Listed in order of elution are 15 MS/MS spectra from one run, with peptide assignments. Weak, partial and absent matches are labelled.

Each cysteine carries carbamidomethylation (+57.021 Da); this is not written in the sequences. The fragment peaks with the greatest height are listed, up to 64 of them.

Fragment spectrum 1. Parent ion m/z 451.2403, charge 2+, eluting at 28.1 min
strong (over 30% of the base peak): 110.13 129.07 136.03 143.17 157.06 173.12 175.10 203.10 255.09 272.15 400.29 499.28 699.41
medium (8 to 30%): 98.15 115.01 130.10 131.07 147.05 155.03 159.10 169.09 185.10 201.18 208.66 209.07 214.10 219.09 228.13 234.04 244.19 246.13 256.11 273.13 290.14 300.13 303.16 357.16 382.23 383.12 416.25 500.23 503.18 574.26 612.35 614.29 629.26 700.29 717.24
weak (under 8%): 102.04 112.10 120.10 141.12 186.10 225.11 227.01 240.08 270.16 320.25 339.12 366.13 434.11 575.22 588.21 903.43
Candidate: SDSIVQPR [confident, 99%]
Assignments: 272.15 -> y2 +PR, 400.29 -> y3 +Q, 499.28 -> y4 +V, 612.35 -> y5 +I, 699.41 -> y6 +S, 203.10 -> b2 +SD, 290.14 -> b3 +S, 157.06 -> y1-H2O, 255.09 -> y2-NH3, 382.23 -> y3-H2O, 185.10 -> b2-H2O, 175.10 -> y1 or a2, 500.23 -> y4 iso1, 700.29 -> y6 iso1

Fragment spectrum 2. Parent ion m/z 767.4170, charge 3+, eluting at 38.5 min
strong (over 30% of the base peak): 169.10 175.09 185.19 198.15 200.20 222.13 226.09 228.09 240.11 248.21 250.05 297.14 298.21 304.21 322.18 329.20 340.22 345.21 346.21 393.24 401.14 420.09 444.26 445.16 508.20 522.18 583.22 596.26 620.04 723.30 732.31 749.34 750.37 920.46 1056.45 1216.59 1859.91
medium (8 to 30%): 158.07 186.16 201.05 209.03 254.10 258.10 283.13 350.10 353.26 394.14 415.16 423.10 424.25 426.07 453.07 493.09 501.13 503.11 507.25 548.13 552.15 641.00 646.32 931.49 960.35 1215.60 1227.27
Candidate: EKAPRPAPTPQAPAQNTTPVTK [confident, 99%]
Assignments: 248.21 -> y2 +TK, 444.26 -> y4 +PV, 646.32 -> y6 +TT, 1056.45 -> y10, 258.10 -> b2 +EK, 329.20 -> b3 +A, 426.07 -> b4 +P, 340.22 -> b6^2 +RP, 750.37 -> b7 +A, 424.25 -> b8^2 +P, 240.11 -> b2-H2O, 931.49 -> b9-NH3

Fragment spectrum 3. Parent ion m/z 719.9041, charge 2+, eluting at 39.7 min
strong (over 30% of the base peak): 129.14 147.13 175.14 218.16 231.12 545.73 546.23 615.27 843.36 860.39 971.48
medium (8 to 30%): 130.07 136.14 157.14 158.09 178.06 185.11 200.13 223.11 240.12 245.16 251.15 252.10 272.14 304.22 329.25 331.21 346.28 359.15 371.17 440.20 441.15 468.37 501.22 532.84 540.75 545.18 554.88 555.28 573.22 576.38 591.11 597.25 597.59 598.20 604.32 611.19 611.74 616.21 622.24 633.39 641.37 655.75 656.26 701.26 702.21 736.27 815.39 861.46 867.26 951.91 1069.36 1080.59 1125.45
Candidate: LTREDVEKHLAK [confident, 99%]
Assignments: 147.13 -> y1 +K, 218.16 -> y2 +A, 331.21 -> y3 +L, 468.37 -> y4 +H, 371.17 -> b3 +LTR, 615.27 -> b5 +ED, 843.36 -> b7 +VE, 971.48 -> b8 +K, 129.14 -> y1-H2O, 200.13 -> y2-H2O, 597.25 -> b5-H2O, 815.39 -> a7, 1080.59 -> a9, 616.21 -> b5 iso1

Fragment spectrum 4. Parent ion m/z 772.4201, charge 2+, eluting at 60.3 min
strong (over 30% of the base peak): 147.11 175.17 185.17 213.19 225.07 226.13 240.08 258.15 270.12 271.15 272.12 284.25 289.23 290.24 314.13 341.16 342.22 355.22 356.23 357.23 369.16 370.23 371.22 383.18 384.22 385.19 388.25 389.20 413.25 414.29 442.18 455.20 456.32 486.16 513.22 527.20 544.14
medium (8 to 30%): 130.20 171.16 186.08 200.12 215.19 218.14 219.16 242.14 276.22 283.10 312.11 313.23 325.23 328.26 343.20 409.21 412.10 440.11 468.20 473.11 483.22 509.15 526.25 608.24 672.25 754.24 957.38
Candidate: GGDKDAKAELAVLEK [probable, 90%]
Assignments: 147.11 -> y1 +K, 276.22 -> y2 +E, 473.11 -> b5, 544.14 -> b6 +A, 341.16 -> b4-NH3, 455.20 -> b5-H2O, 526.25 -> b6-H2O, 672.25 -> b7 or y6, 456.32 -> b5-H2O iso1

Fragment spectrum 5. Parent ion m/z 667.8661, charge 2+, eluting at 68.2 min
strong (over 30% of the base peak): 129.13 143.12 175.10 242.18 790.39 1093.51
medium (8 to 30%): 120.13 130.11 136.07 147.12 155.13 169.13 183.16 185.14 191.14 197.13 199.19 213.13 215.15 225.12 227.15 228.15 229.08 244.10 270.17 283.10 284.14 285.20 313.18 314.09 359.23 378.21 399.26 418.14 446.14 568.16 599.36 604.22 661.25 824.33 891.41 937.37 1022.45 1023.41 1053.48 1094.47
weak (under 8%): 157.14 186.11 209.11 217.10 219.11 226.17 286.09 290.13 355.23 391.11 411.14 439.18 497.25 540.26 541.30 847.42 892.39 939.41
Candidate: LKAMTPANYIGR [probable, 90%]
Assignments: 175.10 -> y1 +R, 790.39 -> y7, 891.41 -> y8 +T, 446.14 -> y8^2, 1022.45 -> y9 +M, 1093.51 -> y10 +A, 242.18 -> b2 +LK, 313.18 -> b3 +A, 157.14 -> y1-H2O, 215.15 -> y2-NH3, 604.22 -> y5-H2O, 225.12 -> b2-NH3, 285.20 -> a3, 136.07 -> imm. Y, 892.39 -> y8 iso1, 1023.41 -> y9 iso1, 1094.47 -> y10 iso1

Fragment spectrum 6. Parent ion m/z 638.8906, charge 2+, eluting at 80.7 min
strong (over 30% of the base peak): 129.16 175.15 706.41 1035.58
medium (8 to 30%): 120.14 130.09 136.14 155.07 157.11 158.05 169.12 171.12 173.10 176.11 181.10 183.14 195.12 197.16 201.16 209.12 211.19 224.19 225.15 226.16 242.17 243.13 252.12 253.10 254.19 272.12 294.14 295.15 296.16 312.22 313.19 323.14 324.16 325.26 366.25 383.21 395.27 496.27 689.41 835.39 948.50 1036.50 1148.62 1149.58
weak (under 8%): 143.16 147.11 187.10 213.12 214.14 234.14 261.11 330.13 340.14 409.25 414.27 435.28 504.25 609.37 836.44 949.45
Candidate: KLSLEPLIAHR [confident, 99%]
Assignments: 175.15 -> y1 +R, 383.21 -> y3 +AH, 496.27 -> y4 +I, 609.37 -> y5 +L, 706.41 -> y6 +P, 835.39 -> y7 +E, 948.50 -> y8 +L, 1035.58 -> y9 +S, 1148.62 -> y10 +L, 242.17 -> b2 +KL, 157.11 -> y1-H2O, 158.05 -> y1-NH3, 294.14 -> y2-H2O, 295.15 -> y2-NH3, 366.25 -> y3-NH3, 689.41 -> y6-NH3, 409.25 -> y7-H2O^2, 224.19 -> b2-H2O, 414.27 -> a4, 312.22 -> b3-NH3 or y2, 836.44 -> y7 iso1, 949.45 -> y8 iso1, 1036.50 -> y9 iso1, 1149.58 -> y10 iso1

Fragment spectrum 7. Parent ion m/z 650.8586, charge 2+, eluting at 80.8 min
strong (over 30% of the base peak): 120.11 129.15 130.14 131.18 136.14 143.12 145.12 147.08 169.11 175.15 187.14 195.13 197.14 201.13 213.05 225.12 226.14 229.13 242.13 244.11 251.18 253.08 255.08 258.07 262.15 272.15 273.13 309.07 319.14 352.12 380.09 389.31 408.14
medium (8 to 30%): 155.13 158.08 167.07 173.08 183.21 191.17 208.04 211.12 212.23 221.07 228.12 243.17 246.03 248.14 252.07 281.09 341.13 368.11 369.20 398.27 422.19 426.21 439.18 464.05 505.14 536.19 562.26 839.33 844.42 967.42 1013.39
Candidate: LQVEGLSGQLEK [probable, 90%]
Assignments: 147.08 -> y1 +K, 389.31 -> y3 +LE, 242.13 -> b2 +LQ, 341.13 -> b3 +V, 129.15 -> y1-H2O, 225.12 -> b2-NH3

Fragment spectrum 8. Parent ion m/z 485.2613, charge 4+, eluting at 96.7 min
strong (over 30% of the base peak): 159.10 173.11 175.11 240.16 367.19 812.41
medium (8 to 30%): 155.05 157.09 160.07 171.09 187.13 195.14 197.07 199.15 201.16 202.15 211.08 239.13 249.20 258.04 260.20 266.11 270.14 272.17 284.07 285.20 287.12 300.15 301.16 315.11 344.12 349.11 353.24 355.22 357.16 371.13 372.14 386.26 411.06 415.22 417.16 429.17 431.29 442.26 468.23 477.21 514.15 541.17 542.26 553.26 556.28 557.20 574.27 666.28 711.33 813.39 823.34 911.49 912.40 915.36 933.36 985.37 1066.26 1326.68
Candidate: VAEKIDGQWVTHQWLK [confident, 99%]
Assignments: 260.20 -> y2 +LK, 574.27 -> y4 +QW, 711.33 -> y5 +H, 812.41 -> y6 +T, 911.49 -> y7 +V, 171.09 -> b2 +VA, 300.15 -> b3 +E, 357.16 -> b7^2, 514.15 -> b9^2 +QW, 429.17 -> y3-NH3, 556.28 -> y4-H2O, 557.20 -> y4-NH3, 272.17 -> a3, 159.10 -> imm. W, 813.39 -> y6 iso1

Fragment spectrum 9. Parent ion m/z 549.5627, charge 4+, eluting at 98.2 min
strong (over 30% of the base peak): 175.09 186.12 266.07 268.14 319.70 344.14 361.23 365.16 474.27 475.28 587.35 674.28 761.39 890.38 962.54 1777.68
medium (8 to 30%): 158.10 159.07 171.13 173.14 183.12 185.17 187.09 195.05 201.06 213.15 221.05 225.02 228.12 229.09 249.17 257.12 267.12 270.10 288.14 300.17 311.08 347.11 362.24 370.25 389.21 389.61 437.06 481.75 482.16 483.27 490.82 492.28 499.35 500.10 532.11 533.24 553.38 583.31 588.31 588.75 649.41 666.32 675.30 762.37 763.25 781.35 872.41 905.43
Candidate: HKVTSIDKANVLQSSILWR [confident, 99%]
Assignments: 175.09 -> y1 +R, 361.23 -> y2 +W, 474.27 -> y3 +L, 587.35 -> y4 +I, 674.28 -> y5 +S, 761.39 -> y6 +S, 266.07 -> b2 +HK, 365.16 -> b3 +V, 183.12 -> b3^2, 553.38 -> b5 +TS, 666.32 -> b6 +I, 781.35 -> b7 +D, 490.82 -> b9^2 +KA, 158.10 -> y1-NH3, 344.14 -> y2-NH3, 872.41 -> y7-NH3, 249.17 -> b2-NH3, 347.11 -> b3-H2O, 649.41 -> b6-NH3, 962.54 -> b9-H2O, 481.75 -> b9-H2O^2, 588.75 -> b11-NH3^2 or b11-H2O^2, 159.07 -> imm. W, 475.28 -> y3 iso1, 675.30 -> y5 iso1, 762.37 -> y6 iso1

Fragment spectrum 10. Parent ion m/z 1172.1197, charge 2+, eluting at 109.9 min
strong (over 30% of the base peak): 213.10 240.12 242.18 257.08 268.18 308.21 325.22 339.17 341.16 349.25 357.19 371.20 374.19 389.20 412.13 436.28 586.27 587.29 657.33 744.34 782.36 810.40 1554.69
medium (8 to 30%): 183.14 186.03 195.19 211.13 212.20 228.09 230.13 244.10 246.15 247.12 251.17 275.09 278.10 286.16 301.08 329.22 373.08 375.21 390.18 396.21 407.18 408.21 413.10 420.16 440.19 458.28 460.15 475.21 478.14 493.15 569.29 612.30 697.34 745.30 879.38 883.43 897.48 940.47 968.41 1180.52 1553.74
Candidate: LKEYNAAPPLQGFGISAPDQVK [probable, 90%]
Assignments: 246.15 -> y2 +VK, 374.19 -> y3 +Q, 586.27 -> y5 +PD, 657.33 -> y6 +A, 744.34 -> y7 +S, 1553.74 -> y15, 242.18 -> b2 +LK, 371.20 -> b3 +E, 228.09 -> y2-H2O, 357.19 -> y3-NH3, 569.29 -> y5-NH3, 897.48 -> y9-NH3, 587.29 -> y5 iso1, 745.30 -> y7 iso1, 1554.69 -> y15 iso1

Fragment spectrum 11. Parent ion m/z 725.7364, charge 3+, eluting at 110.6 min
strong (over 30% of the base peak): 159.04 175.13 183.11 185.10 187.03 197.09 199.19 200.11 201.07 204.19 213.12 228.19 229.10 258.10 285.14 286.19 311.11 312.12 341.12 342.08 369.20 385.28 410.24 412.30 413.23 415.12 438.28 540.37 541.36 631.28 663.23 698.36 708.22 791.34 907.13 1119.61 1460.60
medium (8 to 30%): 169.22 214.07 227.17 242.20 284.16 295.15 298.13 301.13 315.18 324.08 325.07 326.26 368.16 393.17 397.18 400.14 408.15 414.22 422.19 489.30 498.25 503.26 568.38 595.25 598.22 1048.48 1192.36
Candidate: KVLNIFPSIDTGVCAASVRK [probable, 90%]
Assignments: 489.30 -> y4, 631.28 -> y6 +AA, 791.34 -> y7 +C, 1048.48 -> y10 +TGV, 1460.60 -> y14, 341.12 -> b3 +KVL, 568.38 -> b5 +NI, 324.08 -> b3-NH3, 200.11 -> a2, 228.19 -> b2 or b4^2, 285.14 -> y2-H2O or b5^2

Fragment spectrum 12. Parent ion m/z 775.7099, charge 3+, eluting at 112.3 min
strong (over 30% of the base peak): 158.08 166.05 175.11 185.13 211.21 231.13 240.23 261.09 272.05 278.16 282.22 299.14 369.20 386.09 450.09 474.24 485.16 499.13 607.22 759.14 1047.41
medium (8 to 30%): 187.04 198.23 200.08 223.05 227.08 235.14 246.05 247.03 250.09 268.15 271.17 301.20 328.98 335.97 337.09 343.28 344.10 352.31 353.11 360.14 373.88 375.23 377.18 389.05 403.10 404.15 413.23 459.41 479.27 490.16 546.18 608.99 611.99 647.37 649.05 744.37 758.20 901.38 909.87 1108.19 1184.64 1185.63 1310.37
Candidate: KSTMMAGLSYAHFTQYGYLR [likely, 70%]
Assignments: 175.11 -> y1 +R, 1047.41 -> y8, 1184.64 -> y9 +H, 909.87 -> b16^2, 271.17 -> y2-NH3, 744.37 -> y12-H2O^2, 198.23 -> b2-H2O, 299.14 -> b3-H2O

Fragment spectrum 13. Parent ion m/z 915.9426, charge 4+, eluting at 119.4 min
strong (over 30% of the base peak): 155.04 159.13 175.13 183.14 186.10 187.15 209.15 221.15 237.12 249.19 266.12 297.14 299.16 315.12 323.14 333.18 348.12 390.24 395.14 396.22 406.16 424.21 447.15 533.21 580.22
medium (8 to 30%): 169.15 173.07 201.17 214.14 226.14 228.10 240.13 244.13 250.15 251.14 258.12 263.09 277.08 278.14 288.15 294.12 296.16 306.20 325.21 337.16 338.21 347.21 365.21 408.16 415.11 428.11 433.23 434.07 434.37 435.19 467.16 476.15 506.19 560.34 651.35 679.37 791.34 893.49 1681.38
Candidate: GKEQHVTIPAHQVNAEFFEEGKMFDGSSIGGWK [probable, 90%]
Assignments: 333.18 -> y2 +WK, 390.24 -> y3 +G, 447.15 -> y4 +G, 560.34 -> y5 +I, 791.34 -> y8 +GSS, 186.10 -> b2 +GK, 315.12 -> b3 +E, 580.22 -> b5 +QH, 679.37 -> b6 +V, 893.49 -> b8 +TI, 169.15 -> b2-NH3, 297.14 -> b3-H2O, 651.35 -> a6, 159.13 -> imm. W

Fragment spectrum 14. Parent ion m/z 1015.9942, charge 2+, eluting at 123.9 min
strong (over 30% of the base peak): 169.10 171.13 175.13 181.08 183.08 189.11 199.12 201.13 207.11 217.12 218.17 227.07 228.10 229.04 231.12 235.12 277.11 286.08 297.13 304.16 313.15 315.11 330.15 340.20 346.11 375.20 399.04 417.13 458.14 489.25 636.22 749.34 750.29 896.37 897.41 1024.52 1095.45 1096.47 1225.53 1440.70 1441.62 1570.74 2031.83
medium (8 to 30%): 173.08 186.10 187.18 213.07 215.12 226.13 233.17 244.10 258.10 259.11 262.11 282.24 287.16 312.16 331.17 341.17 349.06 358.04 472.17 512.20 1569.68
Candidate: GGISFESEEAKFIFNAER [confident, 99%]
Assignments: 175.13 -> y1 +R, 304.16 -> y2 +E, 375.20 -> y3 +A, 489.25 -> y4 +N, 636.22 -> y5 +F, 749.34 -> y6 +I, 896.37 -> y7 +F, 1024.52 -> y8 +K, 1095.45 -> y9 +A, 1440.70 -> y12 +SEE, 1569.68 -> y13 +E, 228.10 -> b3 +GGI, 315.11 -> b4 +S, 358.04 -> y3-NH3, 472.17 -> y4-NH3, 297.13 -> b4-H2O, 897.41 -> y7 iso1, 1096.47 -> y9 iso1, 1441.62 -> y12 iso1

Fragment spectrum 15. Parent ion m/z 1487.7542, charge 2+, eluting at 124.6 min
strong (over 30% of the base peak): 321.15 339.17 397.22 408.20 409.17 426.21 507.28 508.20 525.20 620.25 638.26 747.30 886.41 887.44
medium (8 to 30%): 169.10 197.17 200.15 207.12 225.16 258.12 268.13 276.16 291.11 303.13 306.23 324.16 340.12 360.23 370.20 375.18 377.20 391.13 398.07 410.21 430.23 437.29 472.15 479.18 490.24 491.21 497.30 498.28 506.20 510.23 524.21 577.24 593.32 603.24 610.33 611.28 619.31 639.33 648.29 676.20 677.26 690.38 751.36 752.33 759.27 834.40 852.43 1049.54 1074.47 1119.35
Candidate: NSHSVIITPGYGMAVAQAQYPVAEITEK [probable, 90%]
Assignments: 276.16 -> y2 +EK, 377.20 -> y3 +T, 490.24 -> y4 +I, 619.31 -> y5 +E, 690.38 -> y6 +A, 886.41 -> y8 +PV, 1049.54 -> y9 +Y, 339.17 -> b3 +NSH, 426.21 -> b4 +S, 525.20 -> b5 +V, 638.26 -> b6 +I, 751.36 -> b7 +I, 852.43 -> b8 +T, 258.12 -> y2-H2O, 321.15 -> b3-H2O, 408.20 -> b4-H2O, 507.28 -> b5-H2O, 620.25 -> b6-H2O, 834.40 -> b8-H2O, 497.30 -> a5, 610.33 -> a6, 491.21 -> y4 iso1, 639.33 -> b6 iso1

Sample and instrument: Taxon: Escherichia coli. Sample details: material: cells. The protein sample was treated with trypsin for digestion. The measurements were made on Orbitrap Fusion Lumos. MS2 resolution: low (0.5 m/z tolerance).